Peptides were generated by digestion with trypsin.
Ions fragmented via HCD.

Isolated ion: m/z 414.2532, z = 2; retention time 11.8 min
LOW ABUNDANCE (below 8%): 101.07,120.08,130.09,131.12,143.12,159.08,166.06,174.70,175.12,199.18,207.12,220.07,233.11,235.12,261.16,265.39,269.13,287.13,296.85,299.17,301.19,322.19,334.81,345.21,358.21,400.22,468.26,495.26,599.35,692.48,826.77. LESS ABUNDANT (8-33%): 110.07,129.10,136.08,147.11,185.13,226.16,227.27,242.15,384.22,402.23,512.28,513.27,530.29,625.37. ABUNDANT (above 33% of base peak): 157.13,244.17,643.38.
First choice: AIIQGTPK (confidence 0.99)
Modifications: none
Molecular formula: C37H66N10O11
Calculated monoisotopic mass: 826.4913 Da
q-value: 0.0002
Observed mass: 826.492 Da
Fragment ions: 147.11: y1; 244.17: y2; 345.21: y3; 402.23: y4; 530.29: y5; 643.38: y6; 322.19: y6 2+; 185.13: b2; 129.10: y1-H2O; 130.09: y1-NH3; 226.16: y2-H2O; 384.22: y4-H2O; 512.28: y5-H2O; 513.27: y5-NH3; 625.37: y6-H2O; 157.13: a2; 159.08: internal GT; 242.15: internal IQ; 269.13: internal QGT-H2O; 287.13: internal QGT; 299.17: internal IQG; 400.22: internal IQGT; 101.07: imm(Q)